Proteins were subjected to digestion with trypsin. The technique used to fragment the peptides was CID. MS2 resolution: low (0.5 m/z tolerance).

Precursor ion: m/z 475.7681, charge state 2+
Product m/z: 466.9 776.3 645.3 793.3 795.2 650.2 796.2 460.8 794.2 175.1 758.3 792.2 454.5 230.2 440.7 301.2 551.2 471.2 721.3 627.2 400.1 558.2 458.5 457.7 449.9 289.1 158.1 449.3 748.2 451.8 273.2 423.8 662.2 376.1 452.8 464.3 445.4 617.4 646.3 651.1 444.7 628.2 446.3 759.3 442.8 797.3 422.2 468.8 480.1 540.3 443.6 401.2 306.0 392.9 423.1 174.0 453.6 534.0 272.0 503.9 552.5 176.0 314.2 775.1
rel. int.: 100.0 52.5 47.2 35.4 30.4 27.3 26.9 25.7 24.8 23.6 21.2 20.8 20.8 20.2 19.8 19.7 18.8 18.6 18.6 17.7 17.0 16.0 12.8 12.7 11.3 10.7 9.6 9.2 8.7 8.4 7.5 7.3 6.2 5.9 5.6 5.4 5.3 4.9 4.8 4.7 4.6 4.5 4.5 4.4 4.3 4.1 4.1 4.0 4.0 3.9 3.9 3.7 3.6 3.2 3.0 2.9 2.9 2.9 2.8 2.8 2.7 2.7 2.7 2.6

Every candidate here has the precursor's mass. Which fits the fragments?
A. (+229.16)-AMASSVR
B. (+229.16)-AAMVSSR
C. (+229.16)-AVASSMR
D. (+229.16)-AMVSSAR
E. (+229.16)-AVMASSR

(+229.16)-AVASSMR, listed as C.

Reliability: very strong
Fragment annotation:
466.9,prec-H2O++
776.3,b6
645.3,b5
650.2,y6
175.1,y1
758.3,b6-H2O
301.2,b1
551.2,y5
471.2,b3
627.2,b5-H2O
400.1,b2
558.2,b4
289.1,y2-NH3
158.1,y1-NH3
273.2,a1
376.1,y3-NH3
646.3,b5 13C
651.1,y6 13C
628.2,b5-H2O 13C
759.3,b6-H2O 13C
480.1,y4
540.3,b4-H2O
401.2,b2 13C
306.0,y2